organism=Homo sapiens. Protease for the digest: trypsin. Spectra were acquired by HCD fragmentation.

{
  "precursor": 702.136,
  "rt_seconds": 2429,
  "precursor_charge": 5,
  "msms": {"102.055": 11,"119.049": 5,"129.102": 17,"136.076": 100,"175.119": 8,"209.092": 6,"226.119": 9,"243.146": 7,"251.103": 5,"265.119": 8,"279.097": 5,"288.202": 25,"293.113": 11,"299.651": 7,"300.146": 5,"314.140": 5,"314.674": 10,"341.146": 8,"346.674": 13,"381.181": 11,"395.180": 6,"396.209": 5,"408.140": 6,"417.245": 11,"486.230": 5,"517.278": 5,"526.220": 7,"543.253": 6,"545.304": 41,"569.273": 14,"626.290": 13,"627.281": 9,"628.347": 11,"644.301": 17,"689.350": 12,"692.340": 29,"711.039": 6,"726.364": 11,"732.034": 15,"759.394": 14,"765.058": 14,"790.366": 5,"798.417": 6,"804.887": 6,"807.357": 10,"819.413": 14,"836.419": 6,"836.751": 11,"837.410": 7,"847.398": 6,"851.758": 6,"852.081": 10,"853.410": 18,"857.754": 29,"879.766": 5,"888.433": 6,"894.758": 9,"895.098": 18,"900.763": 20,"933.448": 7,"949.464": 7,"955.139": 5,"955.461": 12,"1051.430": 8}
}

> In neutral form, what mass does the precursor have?
First m/z − 1.00728, then × 5: 3505.644 Da.

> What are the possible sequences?
- NKDQGTYEDYVEGLRVFDKEGNGTVM[Oxidation]GAEIR: 0.99

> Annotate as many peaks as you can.
y1 at 175.119, y2 at 288.202, y3 at 417.245, y5 at 545.304, y6 at 692.340, y6++ at 346.674, y7++ at 396.209, y9 at 949.464, y13++ at 689.350, y20+++ at 732.034, y21+++ at 765.058, y22+++ at 819.413, y23+++ at 857.754, y24+++ at 900.763, b2 at 243.146, b4 at 486.230, b5 at 543.253, b6 at 644.301, b7 at 807.357, b9 at 1051.430, b9++ at 526.220, y6-CH4SO++ at 314.674, b2-NH3 at 226.119, b3-NH3 at 341.146, b6-H2O at 626.290, b6-NH3 at 627.281, b6-NH3++ at 314.140, b7-H2O++ at 395.180, int. DY-CO at 251.103, int. TY at 265.119, int. DY at 279.097, int. YE at 293.113, int. YED at 408.140, imm. E at 102.055, imm. Y at 136.076

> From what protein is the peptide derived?
Myosin light polypeptide 6 (MYL6, P60660), residues 80 to 110.